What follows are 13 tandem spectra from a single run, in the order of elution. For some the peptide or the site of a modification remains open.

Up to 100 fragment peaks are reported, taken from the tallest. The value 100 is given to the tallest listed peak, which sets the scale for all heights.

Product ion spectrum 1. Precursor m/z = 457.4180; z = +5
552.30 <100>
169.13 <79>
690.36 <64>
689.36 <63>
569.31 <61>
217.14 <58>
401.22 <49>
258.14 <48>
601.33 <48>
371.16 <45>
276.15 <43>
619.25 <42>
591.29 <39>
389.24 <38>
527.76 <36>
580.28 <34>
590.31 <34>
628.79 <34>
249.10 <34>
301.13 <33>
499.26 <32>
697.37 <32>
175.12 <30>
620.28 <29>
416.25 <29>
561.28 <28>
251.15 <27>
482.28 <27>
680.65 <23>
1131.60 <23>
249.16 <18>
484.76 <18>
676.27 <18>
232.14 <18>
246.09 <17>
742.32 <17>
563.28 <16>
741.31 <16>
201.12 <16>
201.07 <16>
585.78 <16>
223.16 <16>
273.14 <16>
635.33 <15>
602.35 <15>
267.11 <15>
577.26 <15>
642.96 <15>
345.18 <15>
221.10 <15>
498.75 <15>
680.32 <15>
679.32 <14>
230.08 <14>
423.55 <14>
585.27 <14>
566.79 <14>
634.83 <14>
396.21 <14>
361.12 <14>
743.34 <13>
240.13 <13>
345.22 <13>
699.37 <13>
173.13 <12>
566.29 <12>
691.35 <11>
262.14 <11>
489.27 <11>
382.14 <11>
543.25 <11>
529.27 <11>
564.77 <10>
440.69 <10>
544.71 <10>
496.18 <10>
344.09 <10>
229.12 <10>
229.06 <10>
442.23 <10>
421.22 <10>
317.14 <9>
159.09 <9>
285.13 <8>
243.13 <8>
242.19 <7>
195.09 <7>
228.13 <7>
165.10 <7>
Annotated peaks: 552.30 -> y(4), 689.36 -> y(5), 217.14 -> a(2), 258.14 -> y(2)-H2O, 276.15 -> y(2), 389.24 -> y(3), 680.65 -> y(17)^3 13C, 1131.60 -> y(10), 741.31 -> b(13)^2, 635.33 -> y(11)^2 13C, 345.18 -> y(5)^2, 680.32 -> y(17)^3, 423.55 -> y(11)^3, 634.83 -> y(11)^2, 361.12 -> int. MND, 566.29 -> y(10)^2, 382.14 -> int. DEH, 543.25 -> int. HYLE, 529.27 -> y(9)-NH3^2, 496.18 -> int. NDEH
Interpretation: IMNDEHFQHGGTNIHYLEK (0.90)

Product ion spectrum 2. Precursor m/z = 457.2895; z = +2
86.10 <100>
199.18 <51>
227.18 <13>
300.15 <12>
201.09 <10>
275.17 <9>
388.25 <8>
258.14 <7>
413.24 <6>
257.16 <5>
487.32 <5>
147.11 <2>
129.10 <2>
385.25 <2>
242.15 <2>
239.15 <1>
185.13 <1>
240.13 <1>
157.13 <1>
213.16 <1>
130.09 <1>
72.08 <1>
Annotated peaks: 86.10 -> imm L/I, 199.18 -> a(2), 227.18 -> b(2), 300.15 -> int. LEG, 275.17 -> y(3), 388.25 -> y(4), 258.14 -> y(3)-NH3, 413.24 -> b(4), 257.16 -> y(3)-H2O, 147.11 -> y(1), 129.10 -> y(1)-H2O, 385.25 -> a(4), 242.15 -> int. LAG, 185.13 -> int. LA, 157.13 -> int. LA-CO, 130.09 -> y(1)-NH3
Interpretation: ILEGLLAGK (0.85)

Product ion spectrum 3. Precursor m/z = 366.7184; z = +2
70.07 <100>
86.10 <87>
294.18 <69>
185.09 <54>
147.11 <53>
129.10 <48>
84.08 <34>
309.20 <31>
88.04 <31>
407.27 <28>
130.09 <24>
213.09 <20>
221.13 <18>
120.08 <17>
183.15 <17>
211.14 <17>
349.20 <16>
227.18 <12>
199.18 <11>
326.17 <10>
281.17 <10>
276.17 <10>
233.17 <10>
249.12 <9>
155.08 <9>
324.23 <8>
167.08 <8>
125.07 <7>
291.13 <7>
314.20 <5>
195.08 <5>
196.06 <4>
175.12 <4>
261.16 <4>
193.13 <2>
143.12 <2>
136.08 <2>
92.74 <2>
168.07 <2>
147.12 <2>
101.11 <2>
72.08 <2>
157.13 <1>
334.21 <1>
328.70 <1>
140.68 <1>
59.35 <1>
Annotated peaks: no ion series assigned
Interpretation: no reliable match

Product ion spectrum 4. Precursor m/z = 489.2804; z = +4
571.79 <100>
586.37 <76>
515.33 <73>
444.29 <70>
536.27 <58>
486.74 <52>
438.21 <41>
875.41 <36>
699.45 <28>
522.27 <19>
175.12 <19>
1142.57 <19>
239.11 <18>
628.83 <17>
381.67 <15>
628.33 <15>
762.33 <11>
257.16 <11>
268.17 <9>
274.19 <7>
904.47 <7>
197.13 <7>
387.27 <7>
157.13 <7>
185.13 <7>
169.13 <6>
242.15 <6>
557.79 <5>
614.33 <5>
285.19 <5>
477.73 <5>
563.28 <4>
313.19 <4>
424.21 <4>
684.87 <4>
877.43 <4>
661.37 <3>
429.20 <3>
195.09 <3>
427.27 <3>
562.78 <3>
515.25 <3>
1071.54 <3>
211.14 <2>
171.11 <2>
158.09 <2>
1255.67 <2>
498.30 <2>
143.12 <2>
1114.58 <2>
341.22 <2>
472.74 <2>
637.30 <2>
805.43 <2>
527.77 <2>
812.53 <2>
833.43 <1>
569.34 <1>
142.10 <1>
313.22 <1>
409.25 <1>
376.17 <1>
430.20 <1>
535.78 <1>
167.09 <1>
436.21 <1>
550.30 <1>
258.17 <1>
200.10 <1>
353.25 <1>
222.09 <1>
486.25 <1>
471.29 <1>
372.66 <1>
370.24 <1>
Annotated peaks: 571.79 -> b(10)^2, 586.37 -> y(6), 515.33 -> y(5), 444.29 -> y(4), 536.27 -> b(9)^2, 486.74 -> b(8)^2, 438.21 -> b(7)^2, 875.41 -> b(7), 699.45 -> y(7), 175.12 -> y(1), 1142.57 -> b(10), 239.11 -> b(2), 628.83 -> b(11)^2 13C, 381.67 -> b(6)^2, 628.33 -> b(11)^2, 762.33 -> b(6), 257.16 -> y(2)-NH3, 268.17 -> int. PVA, 274.19 -> y(2), 197.13 -> int. PV, 387.27 -> y(3), 157.13 -> int. AI-CO, 185.13 -> int. AI, 169.13 -> int. PV-CO, 242.15 -> int. AGL, 477.73 -> b(8)-H2O^2, 563.28 -> b(10)-NH3^2, 313.19 -> int. LAAG, 684.87 -> b(12)^2, 429.20 -> b(7)-H2O^2, 427.27 -> y(4)-NH3, 562.78 -> b(10)-H2O^2, 515.25 -> b(4)-NH3, 1071.54 -> b(9), 211.14 -> int. LP, 171.11 -> int. VA, 158.09 -> y(1)-NH3, 498.30 -> y(5)-NH3, 143.12 -> int. VA-CO, 1114.58 -> a(10), 341.22 -> int. AGLV, 569.34 -> y(6)-NH3, 376.17 -> b(3), 258.17 -> y(5)^2, 200.10 -> int. AAG, 372.66 -> b(6)-H2O^2, 370.24 -> y(3)-NH3
Interpretation: THHRDDLPVAILAAGLVR (0.99)

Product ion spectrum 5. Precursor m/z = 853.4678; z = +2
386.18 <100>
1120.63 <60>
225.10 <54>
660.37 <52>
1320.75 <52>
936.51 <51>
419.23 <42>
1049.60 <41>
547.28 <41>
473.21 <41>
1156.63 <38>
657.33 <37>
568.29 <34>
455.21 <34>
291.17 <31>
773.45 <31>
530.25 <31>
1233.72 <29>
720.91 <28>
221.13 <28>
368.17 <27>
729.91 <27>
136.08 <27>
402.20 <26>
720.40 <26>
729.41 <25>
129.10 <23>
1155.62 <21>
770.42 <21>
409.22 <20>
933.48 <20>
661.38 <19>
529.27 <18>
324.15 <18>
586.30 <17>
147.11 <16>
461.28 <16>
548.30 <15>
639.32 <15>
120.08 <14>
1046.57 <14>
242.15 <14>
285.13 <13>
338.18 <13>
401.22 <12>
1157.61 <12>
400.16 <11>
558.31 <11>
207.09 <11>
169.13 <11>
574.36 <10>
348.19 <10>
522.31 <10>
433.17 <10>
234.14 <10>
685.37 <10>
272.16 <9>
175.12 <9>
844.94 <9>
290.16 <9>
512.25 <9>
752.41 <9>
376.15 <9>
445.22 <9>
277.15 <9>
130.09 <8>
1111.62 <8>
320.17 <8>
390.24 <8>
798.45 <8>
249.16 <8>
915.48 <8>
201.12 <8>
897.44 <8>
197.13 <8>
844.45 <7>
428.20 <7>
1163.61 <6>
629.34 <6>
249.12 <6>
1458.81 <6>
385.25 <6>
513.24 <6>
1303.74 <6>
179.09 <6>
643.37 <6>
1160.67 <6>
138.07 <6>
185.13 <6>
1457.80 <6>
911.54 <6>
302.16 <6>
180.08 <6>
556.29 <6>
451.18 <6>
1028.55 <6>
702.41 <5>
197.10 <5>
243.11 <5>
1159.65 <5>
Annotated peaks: 386.18 -> b(3), 1120.63 -> y(10), 225.10 -> int. HS, 660.37 -> y(6), 1320.75 -> y(12), 936.51 -> y(8), 419.23 -> y(4), 1049.60 -> y(9), 547.28 -> y(5), 473.21 -> b(4), 657.33 -> b(6), 568.29 -> b(5)-H2O, 455.21 -> b(4)-H2O, 291.17 -> y(3), 773.45 -> y(7), 530.25 -> y(5)-NH3, 1233.72 -> y(11), 720.91 -> y(13)-H2O^2 13C, 221.13 -> a(2), 368.17 -> b(3)-H2O, 729.91 -> y(13)^2 13C, 136.08 -> imm Y, 402.20 -> y(4)-NH3, 720.40 -> y(13)-H2O^2, 729.41 -> y(13)^2, 129.10 -> y(1)-H2O, 770.42 -> b(7), 409.22 -> int. HSLA, 933.48 -> b(8), 529.27 -> y(5)-H2O, 586.30 -> b(5), 147.11 -> y(1), 461.28 -> int. LALY, 639.32 -> b(6)-H2O, 120.08 -> imm F, 1046.57 -> b(9), 242.15 -> int. IQ, 285.13 -> int. FH, 338.18 -> int. HSL, 558.31 -> a(5), 207.09 -> int. HS-H2O, 348.19 -> int. ALY, 234.14 -> y(2), 272.16 -> int. SLA, 752.41 -> b(7)-H2O, 445.22 -> a(4), 277.15 -> int. LY, 130.09 -> y(1)-NH3, 320.17 -> int. HSL-H2O, 390.24 -> int. LYI, 249.16 -> int. LY-CO, 201.12 -> int. SL, 844.45 -> p-H2O^2, 629.34 -> a(6), 249.12 -> b(2), 1458.81 -> y(13) 13C, 385.25 -> int. SLAL, 185.13 -> int. LA, 1457.80 -> y(13), 197.10 -> int. HS-CO, 1159.65 -> b(10)
Interpretation: TFHSLALYIIQQGSK (0.99)

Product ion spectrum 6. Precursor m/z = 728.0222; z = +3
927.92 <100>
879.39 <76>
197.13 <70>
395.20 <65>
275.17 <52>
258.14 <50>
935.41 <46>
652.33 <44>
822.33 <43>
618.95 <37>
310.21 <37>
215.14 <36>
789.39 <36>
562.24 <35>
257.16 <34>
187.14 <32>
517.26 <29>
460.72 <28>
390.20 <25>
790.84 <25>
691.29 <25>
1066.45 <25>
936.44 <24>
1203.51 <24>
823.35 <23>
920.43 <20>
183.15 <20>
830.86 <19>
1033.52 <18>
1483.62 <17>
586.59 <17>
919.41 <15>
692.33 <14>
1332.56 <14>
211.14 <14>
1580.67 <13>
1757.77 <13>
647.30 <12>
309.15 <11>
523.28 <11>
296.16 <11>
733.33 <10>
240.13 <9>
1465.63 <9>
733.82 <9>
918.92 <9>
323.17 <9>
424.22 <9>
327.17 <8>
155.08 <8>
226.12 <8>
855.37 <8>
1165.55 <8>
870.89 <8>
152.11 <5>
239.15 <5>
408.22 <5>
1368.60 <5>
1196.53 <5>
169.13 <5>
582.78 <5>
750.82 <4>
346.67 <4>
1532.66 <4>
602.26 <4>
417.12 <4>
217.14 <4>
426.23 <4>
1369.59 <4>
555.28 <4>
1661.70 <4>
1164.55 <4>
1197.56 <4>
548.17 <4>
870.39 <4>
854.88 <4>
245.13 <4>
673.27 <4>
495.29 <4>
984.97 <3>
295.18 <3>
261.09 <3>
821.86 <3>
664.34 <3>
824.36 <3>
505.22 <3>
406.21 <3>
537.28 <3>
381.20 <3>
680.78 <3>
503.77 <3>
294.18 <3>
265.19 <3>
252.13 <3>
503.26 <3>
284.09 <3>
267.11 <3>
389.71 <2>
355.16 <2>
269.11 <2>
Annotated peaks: 927.92 -> y(17)^2, 879.39 -> y(16)^2, 197.13 -> b(2)-H2O, 275.17 -> y(2), 258.14 -> y(2)-NH3, 935.41 -> y(8), 822.33 -> y(7), 618.95 -> y(17)^3, 310.21 -> b(3)-H2O, 215.14 -> b(2), 562.24 -> y(5), 257.16 -> y(2)-H2O, 187.14 -> a(2), 390.20 -> y(3), 691.29 -> y(6), 1066.45 -> y(9), 1203.51 -> y(10), 183.15 -> int. LP-CO, 830.86 -> y(15)^2, 919.41 -> y(17)-NH3^2, 1332.56 -> y(11), 211.14 -> int. LP, 1757.77 -> y(16), 523.28 -> int. PPGATV, 918.92 -> y(17)-H2O^2, 323.17 -> int. PPGA, 424.22 -> int. PPGAT, 327.17 -> int. PGAT, 155.08 -> int. PG, 226.12 -> int. PGA, 870.89 -> y(16)-NH3^2, 1532.66 -> y(13), 602.26 -> y(10)^2, 417.12 -> int. EGDD, 217.14 -> int. ML-CO, 426.23 -> int. PGATV, 870.39 -> y(16)-H2O^2, 245.13 -> int. ML, 673.27 -> y(6)-H2O, 261.09 -> int. ME, 821.86 -> y(15)-H2O^2, 505.22 -> y(4), 252.13 -> int. PPG, 267.11 -> int. EH, 269.11 -> int. HM
Interpretation: LTLPPGATVEHMLMEGDDQK (0.99)

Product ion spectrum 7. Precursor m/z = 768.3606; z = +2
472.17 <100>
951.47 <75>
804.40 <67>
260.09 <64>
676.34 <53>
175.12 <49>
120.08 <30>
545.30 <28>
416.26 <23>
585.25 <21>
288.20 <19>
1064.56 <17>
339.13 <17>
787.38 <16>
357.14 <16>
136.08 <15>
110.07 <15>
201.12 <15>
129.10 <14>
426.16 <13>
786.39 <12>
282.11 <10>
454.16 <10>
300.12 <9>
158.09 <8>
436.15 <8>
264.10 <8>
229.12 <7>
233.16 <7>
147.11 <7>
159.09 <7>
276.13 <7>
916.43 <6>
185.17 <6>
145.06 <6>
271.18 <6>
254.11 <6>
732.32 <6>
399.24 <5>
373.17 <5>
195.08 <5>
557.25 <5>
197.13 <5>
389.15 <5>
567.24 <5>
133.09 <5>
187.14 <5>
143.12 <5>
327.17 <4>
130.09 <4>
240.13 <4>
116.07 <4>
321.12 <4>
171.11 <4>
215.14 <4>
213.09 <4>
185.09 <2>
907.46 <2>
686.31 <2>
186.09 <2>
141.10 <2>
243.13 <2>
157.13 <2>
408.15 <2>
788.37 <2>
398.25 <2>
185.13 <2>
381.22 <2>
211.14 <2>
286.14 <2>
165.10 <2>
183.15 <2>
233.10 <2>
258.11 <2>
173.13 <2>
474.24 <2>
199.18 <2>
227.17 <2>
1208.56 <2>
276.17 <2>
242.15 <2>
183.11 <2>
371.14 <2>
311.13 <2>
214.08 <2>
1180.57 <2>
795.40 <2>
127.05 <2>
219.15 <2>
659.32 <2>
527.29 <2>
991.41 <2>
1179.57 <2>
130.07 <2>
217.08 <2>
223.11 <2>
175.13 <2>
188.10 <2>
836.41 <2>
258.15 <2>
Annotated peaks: 472.17 -> b(5), 951.47 -> y(7), 804.40 -> y(6), 260.09 -> int. SGD, 676.34 -> y(5), 175.12 -> y(1), 120.08 -> imm F, 545.30 -> y(4), 416.26 -> y(3), 585.25 -> b(6), 288.20 -> y(2), 1064.56 -> y(8), 339.13 -> b(4)-H2O, 787.38 -> y(6)-NH3, 357.14 -> b(4), 201.12 -> int. DL-CO, 786.39 -> y(6)-H2O, 282.11 -> b(3)-H2O, 454.16 -> b(5)-H2O, 300.12 -> b(3), 158.09 -> y(1)-NH3, 229.12 -> int. DL, 276.13 -> int. FQ, 145.06 -> int. SG, 271.18 -> y(2)-NH3, 732.32 -> b(7), 399.24 -> y(3)-NH3, 373.17 -> int. SGDL, 195.08 -> b(2)-H2O, 557.25 -> a(6), 389.15 -> int. QME, 567.24 -> b(6)-H2O, 213.09 -> b(2), 185.09 -> a(2), 398.25 -> y(3)-H2O, 286.14 -> int. GDL, 258.11 -> int. EQ, 242.15 -> int. QI, 371.14 -> int. QME-H2O, 1180.57 -> y(9) 13C, 127.05 -> int. SG-H2O, 659.32 -> y(5)-NH3, 527.29 -> y(4)-H2O, 1179.57 -> y(9)
Interpretation: (pyro)-QTSGDLFQMEQIR (0.99)

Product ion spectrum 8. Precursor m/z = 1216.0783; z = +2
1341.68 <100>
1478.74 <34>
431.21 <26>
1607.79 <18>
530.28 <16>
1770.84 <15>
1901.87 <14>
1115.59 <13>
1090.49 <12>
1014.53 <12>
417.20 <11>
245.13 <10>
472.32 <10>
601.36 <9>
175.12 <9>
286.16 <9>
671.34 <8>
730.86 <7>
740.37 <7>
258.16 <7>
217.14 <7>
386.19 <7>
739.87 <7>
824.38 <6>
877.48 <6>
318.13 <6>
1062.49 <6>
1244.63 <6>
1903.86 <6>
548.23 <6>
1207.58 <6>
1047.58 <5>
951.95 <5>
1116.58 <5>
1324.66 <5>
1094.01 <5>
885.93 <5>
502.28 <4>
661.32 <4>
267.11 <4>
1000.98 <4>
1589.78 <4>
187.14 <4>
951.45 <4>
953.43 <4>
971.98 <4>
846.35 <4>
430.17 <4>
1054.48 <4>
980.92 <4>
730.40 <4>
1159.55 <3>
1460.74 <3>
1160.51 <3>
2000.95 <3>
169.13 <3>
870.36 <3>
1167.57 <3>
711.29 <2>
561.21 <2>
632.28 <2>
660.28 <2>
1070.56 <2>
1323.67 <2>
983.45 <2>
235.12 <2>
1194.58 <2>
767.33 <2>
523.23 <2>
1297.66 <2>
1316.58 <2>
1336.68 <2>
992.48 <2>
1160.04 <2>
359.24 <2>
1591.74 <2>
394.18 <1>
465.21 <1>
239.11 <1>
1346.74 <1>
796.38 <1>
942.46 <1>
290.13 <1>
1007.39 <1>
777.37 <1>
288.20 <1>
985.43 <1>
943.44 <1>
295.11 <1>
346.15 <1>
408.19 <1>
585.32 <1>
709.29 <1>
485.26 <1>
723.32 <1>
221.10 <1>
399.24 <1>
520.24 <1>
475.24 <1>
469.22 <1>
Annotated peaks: 1341.68 -> y(11), 1478.74 -> y(12), 431.21 -> b(3), 1607.79 -> y(13), 530.28 -> b(4), 1770.84 -> y(14), 1901.87 -> y(15), 1115.59 -> y(9), 1090.49 -> b(8), 1014.53 -> y(8), 417.20 -> int. MWV, 245.13 -> b(2), 472.32 -> y(4), 601.36 -> y(5), 175.12 -> y(1), 286.16 -> int. WV, 671.34 -> y(11)^2, 730.86 -> y(12)-H2O^2, 740.37 -> y(12)^2 13C, 258.16 -> int. WV-CO, 217.14 -> a(2), 739.87 -> y(12)^2, 824.38 -> b(6), 877.48 -> y(7), 318.13 -> int. MW, 1062.49 -> a(8), 1244.63 -> y(10), 548.23 -> int. MWVM, 951.95 -> y(15)^2 13C, 1324.66 -> y(11)-NH3, 1094.01 -> y(17)^2, 885.93 -> y(14)^2, 502.28 -> a(4), 661.32 -> b(5), 267.11 -> int. EH, 1000.98 -> y(16)^2, 1589.78 -> y(13)-H2O, 951.45 -> y(15)^2, 953.43 -> b(7), 430.17 -> int. YEH, 730.40 -> y(6), 1460.74 -> y(12)-H2O, 2000.95 -> y(16), 561.21 -> int. MYEH, 1323.67 -> y(11)-H2O, 235.12 -> int. HP, 1316.58 -> b(10), 359.24 -> y(3), 394.18 -> int. VMY, 465.21 -> int. HPET, 239.11 -> int. TH, 796.38 -> a(6), 290.13 -> int. MW-CO, 288.20 -> y(2), 295.11 -> int. MY, 221.10 -> int. TH-H2O
Interpretation: IMWVMYEHPETHFEELALR (0.99)

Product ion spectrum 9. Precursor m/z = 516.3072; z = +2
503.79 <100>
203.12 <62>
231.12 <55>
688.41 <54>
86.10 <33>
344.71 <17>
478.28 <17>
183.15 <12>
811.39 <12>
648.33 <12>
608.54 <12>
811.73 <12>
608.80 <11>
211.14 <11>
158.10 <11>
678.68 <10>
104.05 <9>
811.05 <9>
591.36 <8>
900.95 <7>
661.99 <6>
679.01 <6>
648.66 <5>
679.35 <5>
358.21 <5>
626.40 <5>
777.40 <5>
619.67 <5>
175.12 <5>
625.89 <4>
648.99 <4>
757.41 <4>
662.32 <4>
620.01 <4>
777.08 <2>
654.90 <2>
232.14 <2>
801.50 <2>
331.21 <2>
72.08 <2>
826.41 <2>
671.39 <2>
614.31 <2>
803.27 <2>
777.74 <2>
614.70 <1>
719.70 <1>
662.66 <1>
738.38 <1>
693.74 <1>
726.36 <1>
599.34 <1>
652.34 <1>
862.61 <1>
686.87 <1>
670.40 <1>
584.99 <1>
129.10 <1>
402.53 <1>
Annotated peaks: no ion series assigned
Interpretation: no reliable match

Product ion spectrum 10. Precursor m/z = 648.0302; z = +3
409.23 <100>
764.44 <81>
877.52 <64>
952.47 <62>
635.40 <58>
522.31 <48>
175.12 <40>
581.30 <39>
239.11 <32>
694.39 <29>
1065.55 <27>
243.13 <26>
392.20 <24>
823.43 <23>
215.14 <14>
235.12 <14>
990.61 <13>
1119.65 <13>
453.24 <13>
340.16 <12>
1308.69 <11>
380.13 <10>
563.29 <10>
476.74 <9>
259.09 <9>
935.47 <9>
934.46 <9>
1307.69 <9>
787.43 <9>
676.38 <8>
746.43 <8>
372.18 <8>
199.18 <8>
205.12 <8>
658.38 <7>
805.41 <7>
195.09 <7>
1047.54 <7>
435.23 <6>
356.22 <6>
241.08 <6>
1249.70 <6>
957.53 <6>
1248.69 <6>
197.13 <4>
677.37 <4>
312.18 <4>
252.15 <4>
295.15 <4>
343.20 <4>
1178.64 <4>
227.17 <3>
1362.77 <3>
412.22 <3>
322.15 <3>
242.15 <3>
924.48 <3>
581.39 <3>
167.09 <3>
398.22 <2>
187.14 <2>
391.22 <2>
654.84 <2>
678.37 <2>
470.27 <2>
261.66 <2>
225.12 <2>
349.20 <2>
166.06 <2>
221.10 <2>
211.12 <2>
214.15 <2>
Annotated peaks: no ion series assigned
Interpretation: no peptide assigned

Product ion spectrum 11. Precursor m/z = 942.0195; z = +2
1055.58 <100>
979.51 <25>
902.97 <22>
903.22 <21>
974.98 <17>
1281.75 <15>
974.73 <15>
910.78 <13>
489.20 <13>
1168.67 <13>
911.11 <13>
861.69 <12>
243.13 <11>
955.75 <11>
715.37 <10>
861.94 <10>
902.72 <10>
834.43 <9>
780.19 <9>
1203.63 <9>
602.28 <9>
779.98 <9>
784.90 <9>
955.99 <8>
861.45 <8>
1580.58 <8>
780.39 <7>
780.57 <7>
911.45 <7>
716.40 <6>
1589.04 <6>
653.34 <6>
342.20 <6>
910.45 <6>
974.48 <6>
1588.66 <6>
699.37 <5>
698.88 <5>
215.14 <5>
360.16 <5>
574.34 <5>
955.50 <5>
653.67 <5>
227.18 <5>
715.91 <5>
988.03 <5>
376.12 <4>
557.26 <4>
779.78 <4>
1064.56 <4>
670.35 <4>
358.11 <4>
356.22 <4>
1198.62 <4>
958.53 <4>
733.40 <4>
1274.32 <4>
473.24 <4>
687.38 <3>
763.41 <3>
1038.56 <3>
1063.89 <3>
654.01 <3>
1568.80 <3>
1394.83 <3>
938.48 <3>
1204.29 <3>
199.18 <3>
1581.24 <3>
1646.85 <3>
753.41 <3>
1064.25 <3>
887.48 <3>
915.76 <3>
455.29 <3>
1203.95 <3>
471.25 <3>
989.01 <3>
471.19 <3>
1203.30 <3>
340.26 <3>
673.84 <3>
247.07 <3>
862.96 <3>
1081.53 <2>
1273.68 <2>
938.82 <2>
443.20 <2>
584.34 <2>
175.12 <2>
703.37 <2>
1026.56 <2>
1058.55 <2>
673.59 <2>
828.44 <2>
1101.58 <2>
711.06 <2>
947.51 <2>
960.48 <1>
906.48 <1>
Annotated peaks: 1055.58 -> y(10), 1281.75 -> y(12), 489.20 -> b(4), 1168.67 -> y(11), 243.13 -> b(2), 715.37 -> b(6), 602.28 -> b(5), 342.20 -> int. DIL, 215.14 -> a(2), 360.16 -> int. MDI, 574.34 -> y(5), 376.12 -> int. EMD, 358.11 -> int. EMD-H2O, 958.53 -> y(9), 473.24 -> int. MDIL, 1038.56 -> y(10)-NH3, 1394.83 -> y(13), 887.48 -> y(8), 455.29 -> int. DILI, 471.19 -> b(4)-H2O, 340.26 -> int. ILI, 175.12 -> y(1), 703.37 -> y(6), 828.44 -> b(7)
Interpretation: LEMDILIPAALEGQITR (0.99)

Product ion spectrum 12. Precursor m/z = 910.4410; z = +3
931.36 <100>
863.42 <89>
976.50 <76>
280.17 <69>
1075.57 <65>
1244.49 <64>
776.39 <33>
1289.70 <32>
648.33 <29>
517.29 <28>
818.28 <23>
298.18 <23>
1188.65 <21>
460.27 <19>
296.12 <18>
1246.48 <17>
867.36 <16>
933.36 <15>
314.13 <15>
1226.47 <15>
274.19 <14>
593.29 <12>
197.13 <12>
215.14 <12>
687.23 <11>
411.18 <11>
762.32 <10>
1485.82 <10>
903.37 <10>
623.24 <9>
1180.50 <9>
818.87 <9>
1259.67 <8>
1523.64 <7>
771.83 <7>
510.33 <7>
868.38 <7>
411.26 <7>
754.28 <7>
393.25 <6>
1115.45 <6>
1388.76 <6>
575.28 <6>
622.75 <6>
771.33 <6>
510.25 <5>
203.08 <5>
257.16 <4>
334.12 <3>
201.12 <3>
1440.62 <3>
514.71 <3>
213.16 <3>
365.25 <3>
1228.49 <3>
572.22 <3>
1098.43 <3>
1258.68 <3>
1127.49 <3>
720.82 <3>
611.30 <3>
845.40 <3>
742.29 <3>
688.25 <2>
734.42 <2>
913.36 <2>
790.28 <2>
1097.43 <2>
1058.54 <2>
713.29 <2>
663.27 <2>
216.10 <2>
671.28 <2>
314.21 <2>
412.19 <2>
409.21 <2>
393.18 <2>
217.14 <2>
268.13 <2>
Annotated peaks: 931.36 -> b(8), 863.42 -> y(7), 976.50 -> y(8), 280.17 -> int. LPS-H2O, 1075.57 -> y(9), 1244.49 -> b(11), 776.39 -> y(6), 1289.70 -> y(11), 648.33 -> y(5), 517.29 -> y(4), 818.28 -> b(7), 298.18 -> int. LPS, 1188.65 -> y(10), 460.27 -> y(3), 296.12 -> int. PSE-H2O, 867.36 -> b(8)-CH4SO, 314.13 -> int. PSE, 1226.47 -> b(11)-H2O, 274.19 -> y(2), 197.13 -> int. PV, 215.14 -> int. TI, 762.32 -> b(14)-H2O^2, 1485.82 -> y(13), 903.37 -> a(8), 623.24 -> b(6)-CH4SO, 1180.50 -> b(11)-CH4SO, 818.87 -> b(15)-H2O^2, 1523.64 -> b(14)-H2O, 771.83 -> b(14)^2 13C, 510.33 -> int. PVTIV, 411.26 -> int. PVTI, 754.28 -> b(7)-CH4SO, 1115.45 -> b(10), 1388.76 -> y(12), 622.75 -> b(11)^2, 771.33 -> b(14)^2, 510.25 -> int. PSEPV, 257.16 -> y(2)-NH3, 201.12 -> int. VT, 1440.62 -> b(13), 514.71 -> b(9)^2, 213.16 -> int. IV, 572.22 -> b(5), 1098.43 -> b(10)-H2O 13C, 720.82 -> b(13)^2, 611.30 -> int. PSEPVT, 845.40 -> y(7)-H2O, 734.42 -> y(13)-H2O^2, 913.36 -> b(8)-H2O, 1097.43 -> b(10)-H2O, 1058.54 -> y(9)-NH3, 216.10 -> int. SQ, 671.28 -> b(12)^2, 314.21 -> int. VTI
Interpretation: AM(ox)SEHDMLPSEPVTIVLSQMGWVR (0.75); else AMSEHDM(ox)LPSEPVTIVLSQMGWVR (0.20)

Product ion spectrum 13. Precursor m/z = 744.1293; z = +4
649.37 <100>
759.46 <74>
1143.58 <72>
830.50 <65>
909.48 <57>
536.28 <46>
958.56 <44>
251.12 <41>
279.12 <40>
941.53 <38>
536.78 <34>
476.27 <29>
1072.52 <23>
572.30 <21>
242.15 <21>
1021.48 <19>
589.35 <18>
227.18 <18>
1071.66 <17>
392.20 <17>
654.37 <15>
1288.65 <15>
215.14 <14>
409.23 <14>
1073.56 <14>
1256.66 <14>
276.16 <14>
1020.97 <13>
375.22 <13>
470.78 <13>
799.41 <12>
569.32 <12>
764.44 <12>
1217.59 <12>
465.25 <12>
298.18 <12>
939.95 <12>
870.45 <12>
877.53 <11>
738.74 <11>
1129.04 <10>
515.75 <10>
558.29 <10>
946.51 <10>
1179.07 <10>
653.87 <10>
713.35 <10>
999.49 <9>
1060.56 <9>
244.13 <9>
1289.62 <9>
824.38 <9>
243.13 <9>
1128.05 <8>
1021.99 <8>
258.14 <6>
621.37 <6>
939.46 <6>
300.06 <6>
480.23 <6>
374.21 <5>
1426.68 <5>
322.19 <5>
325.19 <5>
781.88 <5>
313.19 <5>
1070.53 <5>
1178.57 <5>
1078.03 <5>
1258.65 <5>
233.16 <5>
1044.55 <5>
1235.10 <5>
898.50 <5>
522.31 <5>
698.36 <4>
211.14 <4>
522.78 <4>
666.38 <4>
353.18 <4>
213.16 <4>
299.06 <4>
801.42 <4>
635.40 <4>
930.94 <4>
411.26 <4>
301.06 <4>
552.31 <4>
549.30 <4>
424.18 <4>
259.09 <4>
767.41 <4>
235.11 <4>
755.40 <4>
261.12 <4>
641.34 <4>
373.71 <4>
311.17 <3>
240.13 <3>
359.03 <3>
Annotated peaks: 251.12 -> a(2), 279.12 -> b(2), 1021.48 -> y(18)^2 13C, 392.20 -> b(3), 1288.65 -> y(12), 276.16 -> y(5)-H2O^2, 1020.97 -> y(18)^2, 799.41 -> y(7), 569.32 -> y(5), 1217.59 -> y(11), 870.45 -> y(8), 1179.07 -> y(21)^2 13C, 713.35 -> y(13)^2, 999.49 -> y(9), 1128.05 -> y(20)^2, 939.46 -> y(17)^2, 781.88 -> y(14)^2, 1070.53 -> y(10), 1178.57 -> y(21)^2, 1235.10 -> y(22)^2, 698.36 -> y(6), 930.94 -> y(17)-NH3^2
Interpretation: FMLILTTLYSLDHHAFAEATESLHGR (0.99)

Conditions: Source organism: Salmonella enterica subsp. enterica serovar Cerro. Pull-down of proteins from Salmonella enterica serovar Cerro 87 lysate using biotinylated DNA probes with or without phosphorothioate (PT) modification. The design compares proteins bound to the PT-modified probe (B12) with those bound to the non-PT probe (B34), which has the same sequence. Recorded for this sample: strain: Cerro 87; material: cell lysate pull-down; medium: LB; treatment: PT-modified DNA probe B12 pull-down. Digestion of the proteins employed trypsin. The instrument used was Q Exactive.